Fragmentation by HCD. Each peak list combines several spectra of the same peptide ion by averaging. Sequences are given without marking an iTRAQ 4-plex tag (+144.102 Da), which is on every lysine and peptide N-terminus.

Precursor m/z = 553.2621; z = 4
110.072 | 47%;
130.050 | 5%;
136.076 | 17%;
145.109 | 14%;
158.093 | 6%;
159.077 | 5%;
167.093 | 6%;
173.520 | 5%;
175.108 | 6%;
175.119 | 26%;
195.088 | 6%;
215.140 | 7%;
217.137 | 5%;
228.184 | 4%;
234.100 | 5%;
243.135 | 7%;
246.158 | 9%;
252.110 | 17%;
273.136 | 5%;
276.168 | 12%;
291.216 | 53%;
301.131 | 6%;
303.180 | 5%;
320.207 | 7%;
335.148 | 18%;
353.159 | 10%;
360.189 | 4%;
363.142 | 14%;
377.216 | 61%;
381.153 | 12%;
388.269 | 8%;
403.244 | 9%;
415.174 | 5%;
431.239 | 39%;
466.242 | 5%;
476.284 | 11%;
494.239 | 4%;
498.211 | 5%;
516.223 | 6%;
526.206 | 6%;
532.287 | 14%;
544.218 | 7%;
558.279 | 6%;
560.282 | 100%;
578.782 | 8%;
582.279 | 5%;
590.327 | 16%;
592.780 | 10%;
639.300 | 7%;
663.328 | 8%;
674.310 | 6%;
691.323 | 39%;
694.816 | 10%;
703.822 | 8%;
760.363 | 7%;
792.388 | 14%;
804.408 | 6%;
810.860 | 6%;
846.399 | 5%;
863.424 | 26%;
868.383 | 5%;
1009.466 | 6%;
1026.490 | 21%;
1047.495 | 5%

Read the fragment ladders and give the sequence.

Precursor (4+) at m/z 553.2621: neutral mass 2209.019 Da.

y series, C-terminal end first, starting from the mass of water plus a proton (19.018):
y1 175.119: +156.101 = R
y2 276.168: +101.049 = T
y3 377.216: +101.048 = T
y4 476.284: +99.068 = V
y5 590.327: +114.043 = N
y7 792.388: +202.061 = a gap that fits A + M, or C + V, or D + S (order open)
y8 863.424: +71.036 = A
y9 1026.490: +163.066 = Y
Interval from the last y ion to the full peptide (MH+): 1183.54 = a stretch that the mass alone does not identify

b ladder as read from the N-terminus, with a proton (1.007) as the base:
b1 246.158: +245.151 = T with the terminal +144.10
b2 303.180: +57.022 = G
b3 431.239: +128.059 = Q
b4 560.282: +129.043 = E
b5 691.323: +131.041 = M
b6 804.408: +113.085 = L/I
b? 1047.495: +243.087 = a gap that fits D + Q, or E + N, or G + W (order open)

b 1047.495 plus y 1026.490 differs from the neutral mass plus two protons by 137.05 = H

The steps fix TGQEML<243.087>HYA<202.061>NVTTR, where a mass stands for residues that they leave open. Mass does not tell L from I, so L stands for either.

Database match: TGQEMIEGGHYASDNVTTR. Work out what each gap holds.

Gap 243.087 -> EGG (243.086)
Gap 202.061 -> SD (202.059)
Peptide mass: 2209.019 Da (calculated).

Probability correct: 99%
Peak annotations: b4 560.28; y3 377.22; imm. H 110.07; b3 431.24; b5 691.32; y8 863.42; y1 175.12; y9 1026.49; internal GGH 252.11; imm. Y 136.08; y5 590.33; y7 792.39; cleaved tag 145.11; a4 532.29; y2 276.17; internal EGGH 381.15; y4 476.28; y13-H2O++ 694.82; b10++ 592.78; a3 403.24; b1 246.16; a5 663.33; y13++ 703.82; internal IE-CO 215.14; y14++ 760.36; internal IE 243.14; y12++ 639.30; internal HY 301.13; b11++ 674.31; b6 804.41; b14++ 810.86; y1-NH3 158.09; internal GH 195.09; internal GH-CO 167.09; y9-NH3 1009.47; y8-NH3 846.40; y10++ 582.28; b2 303.18; internal GGHY 415.17; internal HY-CO 273.14; b9 1047.50; internal AS 159.08; y3-NH3 360.19